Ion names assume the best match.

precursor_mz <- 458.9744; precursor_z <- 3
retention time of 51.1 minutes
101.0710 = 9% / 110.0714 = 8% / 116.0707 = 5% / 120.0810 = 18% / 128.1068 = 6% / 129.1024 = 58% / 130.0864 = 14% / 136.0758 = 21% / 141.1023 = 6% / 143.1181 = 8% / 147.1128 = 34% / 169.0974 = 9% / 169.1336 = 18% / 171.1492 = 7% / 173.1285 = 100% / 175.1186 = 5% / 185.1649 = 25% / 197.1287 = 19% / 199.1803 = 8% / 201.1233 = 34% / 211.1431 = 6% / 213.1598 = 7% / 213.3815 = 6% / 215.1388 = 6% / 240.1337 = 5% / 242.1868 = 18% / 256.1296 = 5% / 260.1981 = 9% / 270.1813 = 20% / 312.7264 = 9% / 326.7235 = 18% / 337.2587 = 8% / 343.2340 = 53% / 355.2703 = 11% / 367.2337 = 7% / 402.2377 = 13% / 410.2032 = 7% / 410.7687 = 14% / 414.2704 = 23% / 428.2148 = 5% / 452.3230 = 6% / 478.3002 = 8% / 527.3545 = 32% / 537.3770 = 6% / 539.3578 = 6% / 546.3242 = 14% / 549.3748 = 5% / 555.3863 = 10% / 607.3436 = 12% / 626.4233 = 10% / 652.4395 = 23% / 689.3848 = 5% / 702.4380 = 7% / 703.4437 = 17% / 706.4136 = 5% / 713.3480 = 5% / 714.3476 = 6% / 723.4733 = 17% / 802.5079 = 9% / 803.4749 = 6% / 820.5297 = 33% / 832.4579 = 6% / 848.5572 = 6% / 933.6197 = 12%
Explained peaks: y_1-H2O+ (129.1024); y_1-NH3+ (130.0864); internal AP-CO (141.1023); y_1+ (147.1128); internal AP (169.0974); internal PV-CO (169.1336); a_2+ (173.1285); internal VL-CO (185.1649); internal PV (197.1287); b_2+ (201.1233); internal LP (211.1431); internal VL (213.1598); internal LK (242.1868); b_6++ (326.7235); y_3+ (343.2340); internal LKL (355.2703); y_8++ (410.7687); y_4+ (414.2704); internal LKLP (452.3230); internal PPVLA (478.3002); y_5+ (527.3545); b_5-H2O+ (537.3770); b_5+ (555.3863); y_6+ (626.4233); b_6+ (652.4395); y_7+ (723.4733); y_8+ (820.5297); b_8+ (848.5572); y_9+ (933.6197)
ID: TVLKLPPVLAPVK
Conf.: 99%
Calculated mass: 1373.9010 Da
Error: +0.3 ppm
Matched intensity: 68%
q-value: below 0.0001
Stretches of unproven order: T1-V2, L3-K4, P11-V12

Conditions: Species sampled: Maribacter sp. MAR_2009_72. The sample: strain: MAR_2009_72 (DSM 29384); material: cells; medium: HaHa_100V with 0.3 g/L casamino acids; treatment: galactose; dose: 2 g/L; time: harvest at OD600 0.25. enzyme=trypsin. Instrument: Q Exactive HF; fragmentation: HCD.